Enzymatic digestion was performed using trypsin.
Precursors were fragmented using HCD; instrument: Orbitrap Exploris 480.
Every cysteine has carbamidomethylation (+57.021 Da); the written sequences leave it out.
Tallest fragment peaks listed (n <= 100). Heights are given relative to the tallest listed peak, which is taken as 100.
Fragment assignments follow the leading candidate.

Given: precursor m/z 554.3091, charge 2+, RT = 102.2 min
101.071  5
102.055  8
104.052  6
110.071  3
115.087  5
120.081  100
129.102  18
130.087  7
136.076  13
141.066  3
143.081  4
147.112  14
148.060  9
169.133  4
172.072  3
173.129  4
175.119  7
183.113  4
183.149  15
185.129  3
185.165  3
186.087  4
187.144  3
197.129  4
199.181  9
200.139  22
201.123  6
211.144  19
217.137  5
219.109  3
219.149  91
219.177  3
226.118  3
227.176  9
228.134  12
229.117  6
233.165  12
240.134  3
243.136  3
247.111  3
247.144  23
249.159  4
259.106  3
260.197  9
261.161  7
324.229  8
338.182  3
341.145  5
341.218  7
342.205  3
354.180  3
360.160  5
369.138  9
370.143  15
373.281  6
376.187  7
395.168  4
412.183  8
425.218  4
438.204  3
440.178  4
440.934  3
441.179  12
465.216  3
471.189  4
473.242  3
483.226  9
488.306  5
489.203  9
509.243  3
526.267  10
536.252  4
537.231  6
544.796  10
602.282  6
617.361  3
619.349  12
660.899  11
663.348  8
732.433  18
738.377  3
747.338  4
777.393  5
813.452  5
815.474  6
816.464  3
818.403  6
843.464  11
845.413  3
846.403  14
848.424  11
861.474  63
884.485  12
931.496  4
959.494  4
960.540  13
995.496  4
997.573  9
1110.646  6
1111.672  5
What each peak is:
147.112	y1
260.197	y2
373.281	y3
488.306	y4
619.349	y5
732.433	y6
861.474	y7
960.540	y8
247.144	b2
376.187	b3
848.424	b7
129.102	y1-H2O
130.087	y1-NH3
843.464	y7-H2O
219.149	a2
199.181	int IL-CO
201.123	int VE-CO
227.176	int IL
229.117	int VE
243.136	int EL
342.205	int VEL
360.160	int LMD
473.242	int VELM
489.203	int ELMD
102.055	imm. E
104.052	imm. M
120.081	imm. F
Call: FVELMDILK (0.99)
Modifications: none
Chemical formula: C52H86N10O14S
Share of listed intensity explained: 51%
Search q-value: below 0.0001
Protein: Aspartate--tRNA ligase (aspS, A0A6N2XLR9)
Protein positions: 295-303
Taxon: Bacteroides intestinalis
Measured neutral mass: 1106.604 Da
Residues whose order the peaks leave open: none